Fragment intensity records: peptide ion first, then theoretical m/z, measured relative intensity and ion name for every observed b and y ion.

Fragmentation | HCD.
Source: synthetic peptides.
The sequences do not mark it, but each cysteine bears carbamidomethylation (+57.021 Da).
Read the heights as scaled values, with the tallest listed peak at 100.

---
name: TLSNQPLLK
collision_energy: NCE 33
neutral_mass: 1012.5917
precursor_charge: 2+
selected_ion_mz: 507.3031
peaks:
  147.1128: 27.3  # y1
  215.1390: 25.8  # b2
  260.1969: 12.1  # y2
  302.1711: 3.0  # b3
  373.2809: 1.5  # y3
  456.7793: 1.5  # y8^2+
  470.3337: 47.0  # y4
  598.3923: 4.5  # y5
  712.4352: 16.7  # y6
  799.4672: 100.0  # y7
  912.5513: 3.0  # y8

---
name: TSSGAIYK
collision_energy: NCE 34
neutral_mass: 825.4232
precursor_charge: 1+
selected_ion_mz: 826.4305
peaks:
  147.1128: 23.0  # y1
  189.0870: 5.0  # b2
  310.1761: 100.0  # y2
  333.1405: 9.0  # b4
  404.1776: 96.0  # b5
  423.2602: 43.0  # y3
  494.2973: 10.0  # y4
  517.2617: 34.0  # b6
  551.3188: 16.0  # y5
  638.3508: 20.0  # y6
  680.3250: 7.0  # b7
  725.3828: 7.0  # y7

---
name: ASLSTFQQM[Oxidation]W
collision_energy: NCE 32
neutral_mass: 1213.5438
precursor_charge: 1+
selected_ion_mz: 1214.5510
peaks:
  159.0764: 6.0  # b2
  205.0972: 66.0  # y1
  272.1605: 11.0  # b3
  352.1326: 100.0  # y2
  359.1925: 16.0  # b4
  460.2402: 14.0  # b5
  480.1911: 38.0  # y3
  607.3086: 19.0  # b6
  608.2497: 16.0  # y4
  735.3672: 22.0  # b7
  755.3181: 7.0  # y5
  856.3658: 4.0  # y6
  863.4258: 21.0  # b8

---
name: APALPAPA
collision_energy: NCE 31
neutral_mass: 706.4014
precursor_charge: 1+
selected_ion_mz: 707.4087
peaks:
  169.0972: 19.0  # b2
  187.1077: 100.0  # y2
  240.1343: 45.0  # b3
  258.1448: 6.0  # y3
  353.2183: 29.0  # b4
  355.1976: 50.0  # y4
  450.2711: 13.0  # b5
  521.3082: 26.0  # b6

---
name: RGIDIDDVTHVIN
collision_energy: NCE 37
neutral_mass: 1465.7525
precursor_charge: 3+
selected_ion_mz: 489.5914
peaks:
  133.0608: 42.0  # y1
  214.1299: 1.0  # b2
  246.1448: 2.0  # y2
  327.2139: 8.0  # b3
  442.2408: 100.0  # b4
  482.2722: 3.0  # y4
  493.2511: 4.0  # b9^2+
  555.3250: 15.0  # b5
  561.7805: 8.0  # b10^2+
  583.3198: 4.0  # y5
  670.3519: 13.0  # b6
  785.3788: 24.0  # b7
  797.4152: 1.0  # y7
  884.4472: 5.0  # b8
  985.4949: 18.0  # b9

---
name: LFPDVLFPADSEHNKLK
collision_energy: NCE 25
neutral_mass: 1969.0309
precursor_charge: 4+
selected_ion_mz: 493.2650
peaks:
  147.1128: 4.0  # y1
  260.1969: 3.0  # y2
  261.1598: 9.0  # b2
  320.2005: 1.0  # y5^2+
  380.1999: 26.0  # y10^3+
  428.2378: 2.0  # y7^2+
  429.2227: 6.0  # y11^3+
  485.7513: 2.0  # y8^2+
  502.3347: 2.0  # y4
  521.2698: 8.0  # y9^2+
  569.7962: 100.0  # y10^2+
  570.6334: 18.0  # y15^3+
  572.3079: 18.0  # b5
  639.3937: 1.0  # y5
  643.3304: 29.0  # y11^2+
  685.3920: 26.0  # b6
  699.8724: 4.0  # y12^2+
  749.4066: 4.0  # y13^2+
  806.9201: 1.0  # y14^2+
  855.4683: 2.0  # y7
  970.4952: 1.0  # y8
  1041.5323: 2.0  # y9

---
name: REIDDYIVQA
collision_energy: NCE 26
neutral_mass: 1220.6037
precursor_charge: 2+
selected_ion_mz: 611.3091
peaks:
  218.1135: 28.0  # y2
  317.1819: 10.0  # y3
  396.6798: 3.0  # b6^2+
  453.2218: 6.0  # b7^2+
  502.7560: 5.0  # b8^2+
  514.2620: 3.0  # b4
  629.2889: 11.0  # b5
  792.3522: 45.0  # b6
  905.4363: 100.0  # b7
  1004.5048: 87.0  # b8

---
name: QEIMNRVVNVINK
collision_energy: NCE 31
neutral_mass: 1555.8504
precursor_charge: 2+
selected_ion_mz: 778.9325
peaks:
  147.1128: 24.0  # y1
  258.1085: 16.0  # b2
  261.1557: 100.0  # y2
  371.1925: 8.0  # b3
  374.2398: 39.0  # y3
  436.2263: 2.0  # b7^2+
  473.3082: 7.0  # y4
  485.7606: 4.0  # b8^2+
  542.7820: 43.0  # b9^2+
  587.3511: 14.0  # y5
  592.3162: 24.0  # b10^2+
  593.8399: 1.0  # y10^2+
  648.8583: 2.0  # b11^2+
  650.3819: 10.0  # y11^2+
  686.4196: 6.0  # y6
  705.8798: 3.0  # b12^2+
  714.9032: 2.0  # y12^2+
  772.3770: 5.0  # b6
  785.4880: 2.0  # y7
  871.4454: 7.0  # b7
  970.5139: 19.0  # b8
  1055.6320: 4.0  # y9
  1084.5568: 25.0  # b9
  1183.6252: 44.0  # b10
  1186.6725: 7.0  # y10
  1296.7092: 49.0  # b11
  1299.7566: 6.0  # y11
  1410.7522: 12.0  # b12

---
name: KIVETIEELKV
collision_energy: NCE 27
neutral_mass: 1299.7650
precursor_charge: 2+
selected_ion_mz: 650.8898
peaks:
  242.1863: 36.2  # b2
  246.1812: 46.8  # y2
  341.2547: 14.9  # b3
  359.2653: 23.4  # y3
  470.2973: 12.8  # b4
  471.7608: 2.1  # b8^2+
  488.3079: 8.5  # y4
  571.3450: 6.4  # b5
  592.3503: 6.4  # b10^2+
  617.3505: 10.6  # y5
  684.4291: 14.9  # b6
  730.4345: 8.5  # y6
  813.4716: 17.0  # b7
  831.4822: 21.3  # y7
  942.5142: 61.7  # b8
  960.5248: 36.2  # y8
  1055.5983: 85.1  # b9
  1059.5933: 100.0  # y9
  1172.6772: 36.2  # y10